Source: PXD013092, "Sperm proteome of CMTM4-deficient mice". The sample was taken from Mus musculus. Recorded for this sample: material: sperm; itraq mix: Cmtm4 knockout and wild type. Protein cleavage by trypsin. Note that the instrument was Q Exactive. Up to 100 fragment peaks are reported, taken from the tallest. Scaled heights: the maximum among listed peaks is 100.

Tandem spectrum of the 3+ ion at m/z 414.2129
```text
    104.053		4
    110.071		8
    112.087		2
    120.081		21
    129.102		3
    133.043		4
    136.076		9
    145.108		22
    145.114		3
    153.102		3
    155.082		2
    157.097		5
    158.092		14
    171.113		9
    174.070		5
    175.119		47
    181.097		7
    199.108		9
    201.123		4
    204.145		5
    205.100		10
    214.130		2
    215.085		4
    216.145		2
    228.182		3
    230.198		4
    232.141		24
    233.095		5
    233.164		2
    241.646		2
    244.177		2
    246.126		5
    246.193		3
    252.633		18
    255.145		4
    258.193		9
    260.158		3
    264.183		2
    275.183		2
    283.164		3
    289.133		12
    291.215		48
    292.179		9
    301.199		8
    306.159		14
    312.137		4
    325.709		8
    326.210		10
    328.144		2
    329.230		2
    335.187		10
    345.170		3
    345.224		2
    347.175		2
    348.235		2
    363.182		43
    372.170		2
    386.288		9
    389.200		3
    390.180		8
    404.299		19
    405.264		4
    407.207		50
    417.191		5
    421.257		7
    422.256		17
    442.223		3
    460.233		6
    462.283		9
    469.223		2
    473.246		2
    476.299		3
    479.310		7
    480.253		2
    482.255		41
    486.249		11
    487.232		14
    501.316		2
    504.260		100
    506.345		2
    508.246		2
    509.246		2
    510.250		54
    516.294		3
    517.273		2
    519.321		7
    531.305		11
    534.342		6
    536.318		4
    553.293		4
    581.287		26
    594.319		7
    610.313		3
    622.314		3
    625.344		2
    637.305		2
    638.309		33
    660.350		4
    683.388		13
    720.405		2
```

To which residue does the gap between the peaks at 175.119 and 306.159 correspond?
The two peaks differ by 131.040; this matches methionine (M), residue mass 131.040.

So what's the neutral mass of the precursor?
(m/z − 1.00728) × 3 = 1239.617 Da.

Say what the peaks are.
104.053 = imm M, 112.087 = imm R-NH3, 120.081 = imm F, 129.102 = int. GV-CO, 145.108 = intact tag, 157.097 = int. GV, 158.092 = y1-NH3, 171.113 = int. PT-CO, 175.119 = y1, 181.097 = int. PT-H2O, 199.108 = int. PT, 204.145 = a1, 205.100 = int. TM-CO, 215.085 = int. TM-H2O, 232.141 = b1, 233.095 = int. TM, 252.633 = y4++, 289.133 = y2-NH3, 306.159 = y2, 335.187 = a2, 345.170 = b2-H2O, 363.182 = b2, 389.200 = y3-H2O, 390.180 = y3-NH3, 407.207 = y3, 482.255 = a3, 486.249 = y4-H2O, 487.232 = y4-NH3, 504.260 = y4, 510.250 = b3, 553.293 = a4, 581.287 = b4, 610.313 = a5, 638.309 = b5, 660.350 = y6

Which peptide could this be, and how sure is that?
(+144.10)-SMFAGVPTMR
Posterior probability: 99%